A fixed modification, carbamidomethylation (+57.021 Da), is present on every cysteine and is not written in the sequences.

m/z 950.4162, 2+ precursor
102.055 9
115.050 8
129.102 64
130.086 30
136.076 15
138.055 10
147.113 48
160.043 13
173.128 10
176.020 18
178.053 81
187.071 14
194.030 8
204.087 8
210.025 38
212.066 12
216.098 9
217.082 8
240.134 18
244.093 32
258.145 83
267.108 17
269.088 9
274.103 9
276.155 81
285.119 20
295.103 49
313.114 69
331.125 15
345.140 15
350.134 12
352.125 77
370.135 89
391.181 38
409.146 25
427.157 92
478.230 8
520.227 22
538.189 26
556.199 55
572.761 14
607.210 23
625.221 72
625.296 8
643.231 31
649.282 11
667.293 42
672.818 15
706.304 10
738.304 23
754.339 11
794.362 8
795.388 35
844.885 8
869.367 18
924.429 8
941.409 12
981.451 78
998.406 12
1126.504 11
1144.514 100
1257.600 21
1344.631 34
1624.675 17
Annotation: 147.113 -> y1, 276.155 -> y2, 391.181 -> y3, 520.227 -> y4, 667.293 -> y5, 795.388 -> y6, 924.429 -> y7, 981.451 -> y8, 1144.514 -> y9, 572.761 -> y9^2+, 1257.600 -> y10, 1344.631 -> y11, 672.818 -> y11^2+, 794.362 -> y14^2+, 844.885 -> y15^2+, 212.066 -> b3, 313.114 -> b4, 370.135 -> b5, 427.157 -> b6, 556.199 -> b7, 643.231 -> b8, 1624.675 -> b16, 129.102 -> y1-H2O, 130.086 -> y1-NH3, 258.145 -> y2-H2O, 649.282 -> y5-H2O, 1126.504 -> y9-H2O, 295.103 -> b4-H2O, 352.125 -> b5-H2O, 409.146 -> b6-H2O, 538.189 -> b7-H2O, 625.221 -> b8-H2O, 738.304 -> b9-H2O, 285.119 -> a4, 941.409 -> p-H2O^2+, 115.050 -> int GG, 187.071 -> int GE, 216.098 -> int GTG, 217.082 -> int ES, 244.093 -> int GGE, 274.103 -> int GES, 331.125 -> int GGES, 345.140 -> int TGGE, 350.134 -> int YGE, 478.230 -> int YGEK, 102.055 -> imm(E), 136.076 -> imm(Y)
Possible sequences:
  GN(-nh3)GTGGESIYGEKFEDEK - leaning
Precursor neutral mass: 1898.818 Da

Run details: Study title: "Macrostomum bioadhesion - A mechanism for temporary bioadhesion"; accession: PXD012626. The sample material stems from Macrostomum lignano. Experimental condition: strain: DV1; material: adhesive footprints. Digest: trypsin. The spectra come from Q Exactive, and fragmentation was by HCD.